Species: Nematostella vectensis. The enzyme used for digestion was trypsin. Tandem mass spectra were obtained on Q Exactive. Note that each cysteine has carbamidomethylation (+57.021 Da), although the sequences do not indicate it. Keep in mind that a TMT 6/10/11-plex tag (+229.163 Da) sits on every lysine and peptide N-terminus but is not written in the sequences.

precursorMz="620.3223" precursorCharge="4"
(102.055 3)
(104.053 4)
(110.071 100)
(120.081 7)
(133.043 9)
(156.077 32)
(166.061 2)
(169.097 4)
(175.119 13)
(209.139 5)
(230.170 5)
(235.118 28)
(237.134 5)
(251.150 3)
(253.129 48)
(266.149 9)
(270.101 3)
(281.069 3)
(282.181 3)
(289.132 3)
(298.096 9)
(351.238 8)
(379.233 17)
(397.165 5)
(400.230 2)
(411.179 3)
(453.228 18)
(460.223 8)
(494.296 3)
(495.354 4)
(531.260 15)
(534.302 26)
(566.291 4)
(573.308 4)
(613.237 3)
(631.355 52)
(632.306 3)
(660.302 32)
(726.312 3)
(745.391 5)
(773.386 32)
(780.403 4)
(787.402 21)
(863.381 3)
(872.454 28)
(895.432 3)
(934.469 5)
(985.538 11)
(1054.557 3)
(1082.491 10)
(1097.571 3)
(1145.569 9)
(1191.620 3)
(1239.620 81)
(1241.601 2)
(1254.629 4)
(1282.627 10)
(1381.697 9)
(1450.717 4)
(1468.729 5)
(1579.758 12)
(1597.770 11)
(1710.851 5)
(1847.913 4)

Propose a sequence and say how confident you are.
EGDEIVICHVSELHPPALPH (secure)

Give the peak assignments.
156.077: y1 | 253.129: y2 | 534.302: y5 | 631.355: y6 | 1097.571: y10 | 531.260: b3 | 660.302: b4 | 773.386: b5 | 872.454: b6 | 985.538: b7 | 1145.569: b8 | 1282.627: b9 | 1381.697: b10 | 1468.729: b11 | 1597.770: b12 | 1710.851: b13 | 1847.913: b14 | 235.118: y2-H2O | 1450.717: b11-H2O | 1579.758: b12-H2O | 632.306: a4 | 745.391: a5 | 1254.629: a9 | 169.097: internal-PA | 209.139: internal-HV-CO | 237.134: internal-HV | 251.150: internal-LH | 266.149: internal-PPA | 270.101: internal-CH-CO | 282.181: internal-PAL | 298.096: internal-CH | 379.233: internal-PPAL | 397.165: internal-CHV | 411.179: internal-ICH | 102.055: E immonium | 110.071: H immonium | 133.043: C(cam) immonium | 230.170: tag ion

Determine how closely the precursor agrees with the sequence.
The calculated value is m/z 620.3217, and the resulting error is +1.0 ppm.